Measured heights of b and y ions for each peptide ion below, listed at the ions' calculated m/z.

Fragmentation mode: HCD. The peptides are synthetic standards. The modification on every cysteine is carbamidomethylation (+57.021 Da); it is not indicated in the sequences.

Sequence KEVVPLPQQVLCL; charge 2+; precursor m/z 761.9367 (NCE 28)
(132.102,1) [y1]; (258.145,12) [b2]
(292.133,100) [y2]; (357.213,18) [b3]
(405.217,23) [y3]; (446.269,2) [b8++]
(456.282,89) [b4]; (504.285,3) [y4]
(510.298,23) [b9++]; (553.334,3) [b5]
(559.832,23) [b10++]; (616.374,7) [b11++]
(632.344,5) [y5]; (666.419,57) [b6]
(696.389,10) [b12++]; (763.471,2) [b7]
(857.455,40) [y7]; (891.530,6) [b8]
(970.539,2) [y8]; (1019.588,11) [b9]
(1067.592,32) [y9]; (1118.657,22) [b10]
(1166.660,4) [y10]; (1231.741,28) [b11]

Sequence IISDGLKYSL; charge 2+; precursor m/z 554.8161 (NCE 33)
(132.102,16) [y1]; (219.134,10) [y2]
(227.175,55) [b2]; (314.207,4) [b3]
(382.197,2) [y3]; (398.216,3) [y7++]
(429.234,1) [b4]; (486.256,9) [b5]
(489.269,3) [b9++]; (510.292,50) [y4]
(599.340,2) [b6]; (623.376,6) [y5]
(680.398,25) [y6]; (795.425,15) [y7]
(882.457,100) [y8]; (890.498,4) [b8]
(977.530,6) [b9]; (995.541,19) [y9]

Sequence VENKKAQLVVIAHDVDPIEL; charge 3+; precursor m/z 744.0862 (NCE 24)
(132.102,21) [y1]; (229.118,4) [b2]
(261.145,19) [y2]; (471.281,9) [y4]
(505.803,4) [b9++]; (555.338,3) [b10++]
(586.308,3) [y5]; (773.441,7) [b14++]
(798.447,1) [b7]; (822.975,13) [b15++]
(880.489,100) [b16++]; (911.531,1) [b8]
(929.015,41) [b17++]; (985.557,94) [b18++]
(1010.599,3) [b9]; (1050.078,26) [b19++]
(1222.752,3) [b11]

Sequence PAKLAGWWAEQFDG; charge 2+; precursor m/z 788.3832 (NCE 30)
(169.097,23) [b2]; (191.066,47) [y2]
(297.192,47) [b3]; (338.135,52) [y3]
(410.276,36) [b4]; (455.750,9) [b8++]
(466.193,22) [y4]; (481.313,48) [b5]
(491.269,23) [b9++]; (538.335,27) [b6]
(555.790,27) [b10++]; (595.236,9) [y5]
(619.819,48) [b11++]; (666.273,11) [y6]
(693.354,9) [b12++]; (724.414,100) [b7]
(750.867,29) [b13++]; (910.493,72) [b8]
(981.531,55) [b9]; (1110.573,53) [b10]
(1238.632,52) [b11]